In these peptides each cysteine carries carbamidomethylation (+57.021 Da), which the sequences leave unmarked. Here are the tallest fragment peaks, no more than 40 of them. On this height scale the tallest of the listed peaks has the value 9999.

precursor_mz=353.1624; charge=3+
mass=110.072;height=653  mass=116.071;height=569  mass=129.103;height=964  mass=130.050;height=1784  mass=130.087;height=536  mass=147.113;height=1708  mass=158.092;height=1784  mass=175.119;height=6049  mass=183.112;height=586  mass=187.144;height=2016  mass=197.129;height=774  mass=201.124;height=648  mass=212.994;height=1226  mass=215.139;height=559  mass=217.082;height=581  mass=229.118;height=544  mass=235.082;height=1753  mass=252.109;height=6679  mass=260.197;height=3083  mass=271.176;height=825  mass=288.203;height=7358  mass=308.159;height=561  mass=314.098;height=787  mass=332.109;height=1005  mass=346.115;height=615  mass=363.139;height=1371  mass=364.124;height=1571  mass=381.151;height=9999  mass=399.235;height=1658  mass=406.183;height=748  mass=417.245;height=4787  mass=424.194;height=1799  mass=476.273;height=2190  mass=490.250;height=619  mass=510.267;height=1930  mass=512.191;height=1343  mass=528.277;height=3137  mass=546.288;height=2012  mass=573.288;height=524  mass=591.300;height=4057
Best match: NHEMEEIR
ID confidence: 99%
Calculated monoisotopic mass: 1056.4658 Da
Mass error: -0.4 ppm
Bond coverage: 6 of 7
Protein's organism: Homo sapiens
Interpreted peaks: b3 = 381.15; y2 = 288.20; b2 = 252.11; y1 = 175.12; y3 = 417.25; y4-H2O = 528.28; y4 = 546.29; y1-NH3 = 158.09; b2-NH3 = 235.08; y3-H2O = 399.24; b3-NH3 = 364.12; b3-H2O = 363.14; b4 = 512.19; y2-NH3 = 271.18; imm(H) = 110.07

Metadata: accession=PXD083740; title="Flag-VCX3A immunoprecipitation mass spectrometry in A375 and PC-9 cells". Origin (species): Homo sapiens. Sample details: material: nuclear extract; genotype: doxycycline-inducible 3xFlag-VCX3A; extract: anti-Flag immunoprecipitate. The protease here was trypsin. MS2 spectra: HCD, acquired on Q Exactive HF.